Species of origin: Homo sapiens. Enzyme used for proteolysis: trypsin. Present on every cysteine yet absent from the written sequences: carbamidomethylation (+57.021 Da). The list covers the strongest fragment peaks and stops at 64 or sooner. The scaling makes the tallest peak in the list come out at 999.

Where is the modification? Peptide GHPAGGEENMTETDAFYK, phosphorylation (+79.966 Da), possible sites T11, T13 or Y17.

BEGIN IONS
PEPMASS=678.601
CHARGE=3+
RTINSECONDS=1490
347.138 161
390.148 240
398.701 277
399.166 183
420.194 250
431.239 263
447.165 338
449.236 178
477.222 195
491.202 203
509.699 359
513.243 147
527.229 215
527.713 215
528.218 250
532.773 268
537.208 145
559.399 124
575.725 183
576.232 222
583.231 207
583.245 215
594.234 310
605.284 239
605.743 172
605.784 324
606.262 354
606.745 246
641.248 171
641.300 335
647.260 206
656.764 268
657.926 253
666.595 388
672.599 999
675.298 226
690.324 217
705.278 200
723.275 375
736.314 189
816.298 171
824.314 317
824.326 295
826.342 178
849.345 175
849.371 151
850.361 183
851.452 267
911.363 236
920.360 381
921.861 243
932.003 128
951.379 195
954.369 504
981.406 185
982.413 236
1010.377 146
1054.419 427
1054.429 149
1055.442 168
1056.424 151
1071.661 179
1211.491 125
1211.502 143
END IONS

Answer: Y17 (GHPAGGEENMTETDAFY[Phospho]K). ion(s): y2 at 390.148, y3 at 537.208 and y5 at 723.275 | fits: Y17 | does not fit: T13. On the basis of y2 at 390.148, y5 at 723.275 and y6 at 824.326, the site that fits is Y17, not T11.

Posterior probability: 0.99
Ion assignments: 347.138 NMT internal | 390.148 y2 | 420.194 b5 | 477.222 b6 | 527.713 y8(2+) | 528.218 y8(2+) M+1 | 537.208 y3 | 605.743 b12(2+) | 606.262 b7 | 641.248 y10-H2O(2+) | 647.260 b13-H2O(2+) | 672.599 parent-H2O(3+) | 705.278 y5-H2O | 723.275 y5 | 824.326 y6 | 849.345 b9 | 911.363 y16-H2O(2+) | 920.360 y16(2+) | 1054.419 y8